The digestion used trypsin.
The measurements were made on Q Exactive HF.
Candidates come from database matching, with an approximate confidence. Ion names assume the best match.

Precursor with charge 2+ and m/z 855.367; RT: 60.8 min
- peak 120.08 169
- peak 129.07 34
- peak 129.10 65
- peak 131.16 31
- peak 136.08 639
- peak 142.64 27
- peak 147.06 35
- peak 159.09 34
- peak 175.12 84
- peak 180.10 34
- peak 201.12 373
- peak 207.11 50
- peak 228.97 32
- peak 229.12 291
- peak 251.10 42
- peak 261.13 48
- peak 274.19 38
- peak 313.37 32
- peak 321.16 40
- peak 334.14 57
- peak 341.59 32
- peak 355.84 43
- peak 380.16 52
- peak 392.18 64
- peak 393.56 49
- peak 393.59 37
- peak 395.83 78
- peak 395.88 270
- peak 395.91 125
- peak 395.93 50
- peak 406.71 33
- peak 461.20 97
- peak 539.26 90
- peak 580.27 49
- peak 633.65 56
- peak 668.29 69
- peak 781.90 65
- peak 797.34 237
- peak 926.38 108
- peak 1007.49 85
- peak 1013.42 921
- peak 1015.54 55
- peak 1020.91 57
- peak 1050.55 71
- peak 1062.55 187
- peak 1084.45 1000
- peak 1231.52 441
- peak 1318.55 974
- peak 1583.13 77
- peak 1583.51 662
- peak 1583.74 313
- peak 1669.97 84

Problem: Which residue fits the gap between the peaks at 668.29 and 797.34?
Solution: The observed gap, 129.05, agrees with the residue mass of glutamate (E), 129.04.

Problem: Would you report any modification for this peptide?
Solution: No reportable modification.

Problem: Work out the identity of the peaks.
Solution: 175.12: y_1 +R; 539.26: y_4 +NYS; 668.29: y_5 +E; 797.34: y_6 +E; 926.38: y_7 +E; 1013.42: y_8 +S; 1084.45: y_9 +A; 1231.52: y_10 +F; 1318.55: y_11 +S; 229.12: b_2 +DL; 392.18: b_3 +Y; 461.20: b_4-H2O; 201.12: a_2; 251.10: int YS; 120.08: immonium F; 136.08: immonium Y

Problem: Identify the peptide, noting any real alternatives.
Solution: DLYSFASEEENYSR, probability 99%

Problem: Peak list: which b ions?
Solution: b2 and b3.

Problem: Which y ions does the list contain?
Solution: y1, y4, y5, y6, y7, y8, y9, y10 and y11.

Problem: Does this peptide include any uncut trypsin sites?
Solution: Zero.